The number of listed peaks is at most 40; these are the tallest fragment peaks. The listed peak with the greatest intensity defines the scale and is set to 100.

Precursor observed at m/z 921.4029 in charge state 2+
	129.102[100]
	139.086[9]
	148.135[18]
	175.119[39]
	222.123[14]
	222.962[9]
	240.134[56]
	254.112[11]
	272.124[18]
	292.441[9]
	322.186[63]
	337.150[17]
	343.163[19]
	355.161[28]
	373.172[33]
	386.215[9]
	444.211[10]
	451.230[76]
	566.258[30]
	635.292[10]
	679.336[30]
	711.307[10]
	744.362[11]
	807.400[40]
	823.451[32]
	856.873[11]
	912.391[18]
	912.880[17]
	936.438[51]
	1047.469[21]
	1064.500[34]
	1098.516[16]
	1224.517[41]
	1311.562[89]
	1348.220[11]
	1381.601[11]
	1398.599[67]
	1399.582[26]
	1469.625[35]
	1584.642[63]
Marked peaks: y1 (175.119); b2-H2O (240.134); y2 (322.186); b3-H2O (355.161); b3 (373.172); b4 (444.211); y3 (451.230); y4 (566.258); y5 (679.336); y6 (807.400); y14++ (856.873); prec-H2O++ (912.391); prec-NH3++ (912.880); y7 (936.438); y8-NH3 (1047.469); y8 (1064.500); y9 (1224.517); y10 (1311.562); y11 (1398.599); y12 (1469.625); y13 (1584.642)
Best hit: EKDASSC[Carbamidomethyl]QEQLDEFR (99%)
Mods: carbamidomethylation on C7 | Chemical formula: C74H116N22O31S | Precursor mass error: +0.8 ppm | Bonds covered: 14 of 14

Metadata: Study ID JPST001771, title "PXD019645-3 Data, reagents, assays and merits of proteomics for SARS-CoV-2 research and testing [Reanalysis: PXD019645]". The digestion used trypsin. Instrument used: Orbitrap Fusion Lumos.